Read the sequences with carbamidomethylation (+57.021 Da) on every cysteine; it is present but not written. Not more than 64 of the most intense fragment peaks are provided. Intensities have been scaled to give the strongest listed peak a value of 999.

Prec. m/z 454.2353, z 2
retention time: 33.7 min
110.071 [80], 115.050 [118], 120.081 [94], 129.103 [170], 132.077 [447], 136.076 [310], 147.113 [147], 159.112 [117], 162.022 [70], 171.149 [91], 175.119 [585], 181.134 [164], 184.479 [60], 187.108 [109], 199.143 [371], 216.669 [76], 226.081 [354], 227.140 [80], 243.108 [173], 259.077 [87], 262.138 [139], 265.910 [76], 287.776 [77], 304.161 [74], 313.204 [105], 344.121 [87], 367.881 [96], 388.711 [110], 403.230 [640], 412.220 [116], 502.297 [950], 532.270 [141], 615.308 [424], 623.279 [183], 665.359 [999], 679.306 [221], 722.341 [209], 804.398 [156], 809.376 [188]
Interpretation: NQYVVER - 99%
Mods: none
Formula: C39H62N12O13
Matched intensity: 52%
Backbone bonds with an ion: 5 of 6
Protein's organism: Drosophila melanogaster
Measured neutral mass: 906.456 Da
Residues whose order the peaks leave open: N1-Q2
Fragment matches:
136.076: immonium Y
171.149: int. VV-CO
175.119: y1+
199.143: int. VV
226.081: b2-NH3+
243.108: b2+
304.161: y2+
403.230: y3+
502.297: y4+
665.359: y5+

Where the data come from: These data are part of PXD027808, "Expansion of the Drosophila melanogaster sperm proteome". Sample: Drosophila melanogaster. Recorded for this sample: strain: w1118; material: sperm from seminal vesicles; time: 7 days old; medium: cornmeal medium. The protease used was trypsin. MS/MS acquired on Q Exactive.